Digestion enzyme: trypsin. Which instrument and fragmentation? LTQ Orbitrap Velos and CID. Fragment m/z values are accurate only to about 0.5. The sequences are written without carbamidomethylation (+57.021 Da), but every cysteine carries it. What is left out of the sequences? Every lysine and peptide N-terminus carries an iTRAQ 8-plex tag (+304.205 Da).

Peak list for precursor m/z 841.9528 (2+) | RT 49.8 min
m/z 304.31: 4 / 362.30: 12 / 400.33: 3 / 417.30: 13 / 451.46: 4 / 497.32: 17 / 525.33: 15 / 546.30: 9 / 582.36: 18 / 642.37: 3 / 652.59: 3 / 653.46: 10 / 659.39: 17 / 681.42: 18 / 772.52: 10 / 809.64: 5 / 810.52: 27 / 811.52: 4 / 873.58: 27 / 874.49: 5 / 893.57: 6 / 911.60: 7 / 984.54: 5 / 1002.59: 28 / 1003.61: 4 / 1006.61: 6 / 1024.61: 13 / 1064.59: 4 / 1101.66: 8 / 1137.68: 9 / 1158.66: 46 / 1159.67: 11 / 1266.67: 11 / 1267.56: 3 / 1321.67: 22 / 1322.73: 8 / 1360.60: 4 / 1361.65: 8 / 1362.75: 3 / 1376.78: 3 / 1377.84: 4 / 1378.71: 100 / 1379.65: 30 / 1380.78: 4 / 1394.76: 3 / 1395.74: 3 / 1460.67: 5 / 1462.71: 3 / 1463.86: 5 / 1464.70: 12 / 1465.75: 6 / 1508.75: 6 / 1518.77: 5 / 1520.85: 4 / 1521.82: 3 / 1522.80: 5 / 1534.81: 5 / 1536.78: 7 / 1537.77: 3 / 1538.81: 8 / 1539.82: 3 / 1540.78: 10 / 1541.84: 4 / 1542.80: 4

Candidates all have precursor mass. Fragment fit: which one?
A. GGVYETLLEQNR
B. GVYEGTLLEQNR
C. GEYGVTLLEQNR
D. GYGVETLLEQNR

The answer is D. Tally of matched b and y ions: 16 for A, 14 for B, 14 for C and 20 for D.

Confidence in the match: 0.99
Marked peaks: {"b(1)": 362.30, "y(3)-NH3": 400.33, "y(3)": 417.30, "a(2)": 497.32, "b(2)": 525.33, "y(4)": 546.30, "b(3)": 582.36, "y(5)-NH3": 642.37, "a(4)": 653.46, "y(5)": 659.39, "b(4)": 681.42, "y(6)": 772.52, "b(5)": 810.52, "b(5) isotope": 811.52, "y(7)": 873.58, "y(7) isotope": 874.49, "b(6)-H2O": 893.57, "b(6)": 911.60, "y(8)-H2O": 984.54, "y(8)": 1002.59, "y(8) isotope": 1003.61, "b(7)-H2O": 1006.61, "b(7)": 1024.61, "y(9)": 1101.66, "b(8)": 1137.68, "y(10)": 1158.66, "y(10) isotope": 1159.67, "b(9)": 1266.67, "b(9) isotope": 1267.56, "y(11)": 1321.67, "y(11) isotope": 1322.73, "b(10)-H2O": 1376.78, "b(10)-NH3": 1377.84, "b(10)": 1394.76, "b(10) isotope": 1395.74, "b(11)": 1508.75}